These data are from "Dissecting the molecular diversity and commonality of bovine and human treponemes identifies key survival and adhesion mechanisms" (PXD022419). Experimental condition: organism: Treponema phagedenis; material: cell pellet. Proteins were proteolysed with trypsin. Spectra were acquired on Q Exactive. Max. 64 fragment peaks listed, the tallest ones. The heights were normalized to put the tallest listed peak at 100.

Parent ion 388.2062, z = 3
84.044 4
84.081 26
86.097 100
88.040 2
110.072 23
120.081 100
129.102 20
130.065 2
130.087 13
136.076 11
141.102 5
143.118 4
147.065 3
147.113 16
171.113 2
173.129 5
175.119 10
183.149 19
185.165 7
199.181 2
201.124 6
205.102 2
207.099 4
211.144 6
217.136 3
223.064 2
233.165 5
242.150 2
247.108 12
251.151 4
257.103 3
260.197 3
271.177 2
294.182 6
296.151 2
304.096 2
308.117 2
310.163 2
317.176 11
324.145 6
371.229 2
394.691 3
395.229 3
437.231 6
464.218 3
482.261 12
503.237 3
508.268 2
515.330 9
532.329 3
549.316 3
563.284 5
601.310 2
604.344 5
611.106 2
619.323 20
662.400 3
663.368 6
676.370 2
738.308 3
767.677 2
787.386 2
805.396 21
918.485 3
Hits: {"FPLWHSTFK": 0.99}
Formula: C59H79N13O12 | Theoretical neutral mass: 1161.5971 Da | Cleavages seen: 8 of 8 | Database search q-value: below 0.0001 | Precursor neutral mass: 1161.597 Da | Stretches of unproven order: none
Peak assignments: L/I immonium 86.097 | F immonium 120.081 | K-NH3 immonium 84.081 | H immonium 110.072 | y6+ 805.396 | y5+ 619.323 | y1-H2O+ 129.102 | int. PL-CO 183.149 | y1+ 147.113 | y1-NH3+ 130.087 | y4+ 482.261 | int. PL 211.144 | int. WH 324.145 | int. LWH 437.231 | y2+ 294.182 | y7+ 918.485 | a2+ 217.136 | y6-NH3++ 394.691 | y3+ 395.229 | y6-H2O+ 787.386 | y5-H2O+ 601.310 | int. WH-CO 296.151 | y8++ 508.268 | y5++ 310.163